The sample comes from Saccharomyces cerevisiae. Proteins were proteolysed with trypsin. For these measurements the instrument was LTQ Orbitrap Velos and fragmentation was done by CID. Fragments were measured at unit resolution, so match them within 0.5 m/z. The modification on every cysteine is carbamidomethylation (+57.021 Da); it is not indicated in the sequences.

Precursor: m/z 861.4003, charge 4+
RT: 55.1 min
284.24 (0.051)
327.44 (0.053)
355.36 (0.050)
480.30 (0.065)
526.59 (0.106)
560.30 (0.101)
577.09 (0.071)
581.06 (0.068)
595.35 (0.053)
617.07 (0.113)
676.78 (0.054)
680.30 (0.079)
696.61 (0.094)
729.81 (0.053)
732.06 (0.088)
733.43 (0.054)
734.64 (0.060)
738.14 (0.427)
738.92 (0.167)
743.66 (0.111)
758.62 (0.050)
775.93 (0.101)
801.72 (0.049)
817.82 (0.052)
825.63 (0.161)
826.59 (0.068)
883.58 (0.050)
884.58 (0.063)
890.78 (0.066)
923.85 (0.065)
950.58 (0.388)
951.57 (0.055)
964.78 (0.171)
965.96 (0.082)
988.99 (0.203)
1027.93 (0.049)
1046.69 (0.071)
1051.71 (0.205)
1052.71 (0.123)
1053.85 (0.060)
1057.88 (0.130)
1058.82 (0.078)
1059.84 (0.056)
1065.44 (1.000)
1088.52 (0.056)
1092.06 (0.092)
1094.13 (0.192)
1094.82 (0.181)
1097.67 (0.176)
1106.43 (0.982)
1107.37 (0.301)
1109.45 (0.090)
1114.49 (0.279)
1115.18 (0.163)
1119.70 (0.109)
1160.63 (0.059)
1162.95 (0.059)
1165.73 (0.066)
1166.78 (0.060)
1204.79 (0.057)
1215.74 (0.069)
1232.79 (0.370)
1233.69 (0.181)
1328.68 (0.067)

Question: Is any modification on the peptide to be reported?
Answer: Modifications to report: none.

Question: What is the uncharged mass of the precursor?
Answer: 3441.572 Da, from (m/z − 1.00728) × 4.

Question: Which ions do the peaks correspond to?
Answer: 696.61: y5+, 825.63: y6+ +E, 1051.71: y8+ +PE, 526.59: y8++, 1165.73: y9+ +N, 1328.68: y10+ +Y, 964.78: y14++, 1057.88: y15++ +W, 1106.43: y16++ +P, 738.14: y16+++, 1162.95: y17++ +L, 950.58: y22+++, 480.30: b4+, 595.35: b5+ +D, 1119.70: b10+, 560.30: b10++, 1232.79: b11+ +L, 617.07: b11++, 758.62: b13++ +PW, 1215.74: b11-NH3+, 1204.79: a11+, 826.59: y6+ isotope, 1052.71: y8+ isotope, 1166.78: y9+ isotope, 1233.69: b11+ isotope

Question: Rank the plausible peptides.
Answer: YSNDDTRPVALPWFWEHYNPEEYSIWK (confidence 99%)

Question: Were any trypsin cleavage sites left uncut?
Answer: Count: 0.